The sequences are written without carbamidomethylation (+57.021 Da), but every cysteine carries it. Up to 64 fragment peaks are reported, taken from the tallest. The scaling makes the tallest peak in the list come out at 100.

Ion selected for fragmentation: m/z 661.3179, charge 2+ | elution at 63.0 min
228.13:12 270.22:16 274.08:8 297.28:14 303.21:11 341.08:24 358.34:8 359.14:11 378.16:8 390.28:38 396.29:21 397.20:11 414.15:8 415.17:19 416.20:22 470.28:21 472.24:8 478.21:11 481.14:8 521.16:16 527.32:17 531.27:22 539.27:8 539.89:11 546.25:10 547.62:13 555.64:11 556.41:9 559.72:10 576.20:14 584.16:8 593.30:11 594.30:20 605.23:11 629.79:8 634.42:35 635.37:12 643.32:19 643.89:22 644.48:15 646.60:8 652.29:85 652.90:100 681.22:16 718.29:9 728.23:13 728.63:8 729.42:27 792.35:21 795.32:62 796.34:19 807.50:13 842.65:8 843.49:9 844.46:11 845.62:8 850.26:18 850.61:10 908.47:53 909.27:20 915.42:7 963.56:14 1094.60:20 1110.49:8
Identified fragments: 303.21 (y2) | 390.28 (y3) | 521.16 (y4) | 681.22 (y5) | 795.32 (y6) | 908.47 (y7) | 1094.60 (y9) | 228.13 (b2) | 414.15 (b4) | 527.32 (b5) | 297.28 (b3-H2O) | 396.29 (b4-H2O) | 915.42 (b8-NH3) | 652.29 (parent-H2O++) | 796.34 (y6 iso1)
Rank 1: INSVLNCMSQR, probability 99%
PTMs: only the fixed ones | Monoisotopic mass: 1320.6278 Da | Explained intensity: 35% | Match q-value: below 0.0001 | Taxon: Prymnesium parvum | Measured neutral mass: 1320.621 Da

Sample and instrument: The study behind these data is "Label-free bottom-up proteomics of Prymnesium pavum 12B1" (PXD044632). The origin of the sample is Prymnesium parvum. Digest: trypsin. How were the spectra acquired? On Orbitrap Fusion, using CID. Fragment m/z values are accurate only to about 0.5.